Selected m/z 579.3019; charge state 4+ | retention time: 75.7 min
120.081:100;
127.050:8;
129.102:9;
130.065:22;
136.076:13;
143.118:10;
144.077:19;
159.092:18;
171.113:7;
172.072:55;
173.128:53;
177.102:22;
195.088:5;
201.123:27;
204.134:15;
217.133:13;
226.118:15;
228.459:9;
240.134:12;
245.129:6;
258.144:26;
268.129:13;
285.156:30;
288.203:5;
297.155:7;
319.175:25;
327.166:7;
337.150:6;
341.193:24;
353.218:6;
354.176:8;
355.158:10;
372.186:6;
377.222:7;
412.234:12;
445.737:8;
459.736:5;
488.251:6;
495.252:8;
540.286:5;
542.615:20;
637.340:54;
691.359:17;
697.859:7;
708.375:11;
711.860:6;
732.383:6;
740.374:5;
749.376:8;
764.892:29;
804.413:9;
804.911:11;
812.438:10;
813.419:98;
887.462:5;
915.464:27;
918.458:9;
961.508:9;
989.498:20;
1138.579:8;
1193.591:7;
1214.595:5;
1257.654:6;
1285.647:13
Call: NGLSLGFPFSRPFWAPQAHGK
Match probability: 0.99
Lower-ranked matches: nothing close
Formula: C110H156N30O26; Precursor mass error: -1.0 ppm; Matched intensity: 77%; Backbone bonds with an ion: 14 of 20; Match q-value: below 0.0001; From protein: Transcriptional repressor RHIT (ZNF205, O95201); Protein positions: 157-177; Protein's organism: Homo sapiens; Stretches of unproven order: N1-G2, G6-F7, S10-R11, P12-W14, G20-K21
Ion assignments:
204.134	y2 +GK
341.193	y3 +H
412.234	y4 +A
540.286	y5 +Q
637.340	y6 +P
319.175	y6²⁺
708.375	y7 +A
1138.579	y10 +PFW
691.359	y12²⁺ +SR
764.892	y13²⁺ +F
813.419	y14²⁺ +P
542.615	y14³⁺
915.464	y16²⁺ +GF
172.072	b2 +NG
285.156	b3 +L
372.186	b4 +S
129.102	y1-H2O
804.413	y14-H2O²⁺
804.911	y14-NH3²⁺
268.129	b3-NH3
354.176	b4-H2O
355.158	b4-NH3
144.077	a2
143.118	int(GL-CO)
171.113	int(GL)
173.128	int(LS-CO)
195.088	int(HG)
201.123	int(LS)
217.133	int(FP-CO)
226.118	int(PQ)
240.134	int(GLS-H2O)
245.129	int(FP)
258.144	int(GLS)
297.155	int(APQ)
732.383	int(PFSRPF)
120.081	immonium F
159.092	immonium W

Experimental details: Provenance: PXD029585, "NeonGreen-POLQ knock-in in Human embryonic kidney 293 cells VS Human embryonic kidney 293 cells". Derived from Homo sapiens. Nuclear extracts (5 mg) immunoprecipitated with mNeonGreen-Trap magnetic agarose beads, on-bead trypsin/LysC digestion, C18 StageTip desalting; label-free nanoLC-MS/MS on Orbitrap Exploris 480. Sample details: strain: HEK-293T; material: nuclear extract; extract: mNeonGreen-Trap immunoprecipitation. Enzyme used for proteolysis: trypsin. Peptides were fragmented with HCD and the spectra were recorded on Orbitrap Exploris 480.